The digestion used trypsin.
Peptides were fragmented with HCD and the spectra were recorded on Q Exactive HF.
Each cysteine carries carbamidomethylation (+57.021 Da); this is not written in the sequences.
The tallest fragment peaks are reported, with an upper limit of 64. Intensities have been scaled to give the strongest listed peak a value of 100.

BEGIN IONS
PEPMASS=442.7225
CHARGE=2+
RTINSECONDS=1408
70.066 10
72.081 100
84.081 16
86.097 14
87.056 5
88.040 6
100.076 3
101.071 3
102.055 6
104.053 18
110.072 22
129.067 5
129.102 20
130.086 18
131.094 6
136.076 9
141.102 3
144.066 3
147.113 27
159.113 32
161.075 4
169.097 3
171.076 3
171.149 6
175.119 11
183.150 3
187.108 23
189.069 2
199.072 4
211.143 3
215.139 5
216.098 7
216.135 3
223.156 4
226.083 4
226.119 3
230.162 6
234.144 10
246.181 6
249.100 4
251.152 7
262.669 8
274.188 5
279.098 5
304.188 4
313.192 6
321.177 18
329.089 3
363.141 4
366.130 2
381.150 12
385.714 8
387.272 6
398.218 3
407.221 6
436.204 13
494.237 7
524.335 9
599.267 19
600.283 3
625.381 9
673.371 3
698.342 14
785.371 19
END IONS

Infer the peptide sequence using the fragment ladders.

From precursor m/z 442.7225 and charge 2+, the neutral mass comes to 883.430 Da.

The y ladder begins at 19.018 (water plus a proton) and is read from the C-terminus:
y1 147.113: +128.095 = K
y2 234.144: +87.031 = S
y3 321.177: +87.033 = S
y4 436.204: +115.027 = D
y5 599.267: +163.063 = Y
y6 698.342: +99.075 = V
y7 785.371: +87.029 = S
The gap from the last y ion to the whole peptide (MH+) is 99.07, which corresponds to V

Record: peptide VSVYDSSK, matched; mass 883.429 Da, calculated.

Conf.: secure
Fragment matches: 72.08 -> immonium V, 159.11 -> a2, 147.11 -> y1, 187.11 -> b2, 129.10 -> y1-H2O, 599.27 -> y5, 785.37 -> y7, 130.09 -> y1-NH3, 321.18 -> y3, 84.08 -> immonium K-NH3, 698.34 -> y6, 436.20 -> y4, 234.14 -> y2, 136.08 -> immonium Y, 88.04 -> immonium D, 279.10 -> int(YD), 216.14 -> y2-H2O, 169.10 -> b2-H2O, 366.13 -> int(YDS)